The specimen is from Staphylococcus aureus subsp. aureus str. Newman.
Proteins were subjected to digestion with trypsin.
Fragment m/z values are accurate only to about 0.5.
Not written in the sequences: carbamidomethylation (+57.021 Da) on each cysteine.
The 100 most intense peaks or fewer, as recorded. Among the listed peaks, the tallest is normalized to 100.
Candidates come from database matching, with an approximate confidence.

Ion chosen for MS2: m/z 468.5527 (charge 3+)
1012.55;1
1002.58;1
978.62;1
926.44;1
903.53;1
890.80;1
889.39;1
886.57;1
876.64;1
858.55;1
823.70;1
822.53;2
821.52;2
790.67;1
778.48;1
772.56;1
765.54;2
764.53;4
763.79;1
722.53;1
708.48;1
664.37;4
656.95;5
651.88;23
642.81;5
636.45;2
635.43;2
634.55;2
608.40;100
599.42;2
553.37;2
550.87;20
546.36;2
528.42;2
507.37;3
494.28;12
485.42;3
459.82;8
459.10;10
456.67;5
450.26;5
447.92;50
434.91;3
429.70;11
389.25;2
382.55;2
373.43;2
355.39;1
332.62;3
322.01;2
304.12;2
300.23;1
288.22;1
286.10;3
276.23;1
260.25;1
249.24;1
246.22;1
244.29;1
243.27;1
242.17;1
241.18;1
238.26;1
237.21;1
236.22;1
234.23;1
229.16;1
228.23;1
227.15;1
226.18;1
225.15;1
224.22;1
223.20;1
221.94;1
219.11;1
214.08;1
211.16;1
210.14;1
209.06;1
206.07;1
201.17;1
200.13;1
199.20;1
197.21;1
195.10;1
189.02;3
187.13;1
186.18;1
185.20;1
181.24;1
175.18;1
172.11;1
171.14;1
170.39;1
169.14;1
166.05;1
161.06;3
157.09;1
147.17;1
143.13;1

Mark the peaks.
664.37 is y6; 332.62 is y6++; 429.70 is y8++ +GH; 494.28 is y9++ +E; 550.87 is y10++ +I; 608.40 is y11++ +D; 651.88 is y12++ +S; 189.02 is b2 +TS; 304.12 is b3 +D; 485.42 is y9-H2O++; 642.81 is y12-H2O++; 286.10 is b3-H2O; 161.06 is a2

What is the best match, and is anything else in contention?
TSDIEGHPEFSGK
How sure: high, 99%

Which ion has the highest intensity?
The peak at m/z 608.40 belongs to y11++, i.e. the last 11 residues (DIEGHPEFSGK), charge 2+.

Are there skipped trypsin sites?
None were missed.

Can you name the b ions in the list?
b2 and b3.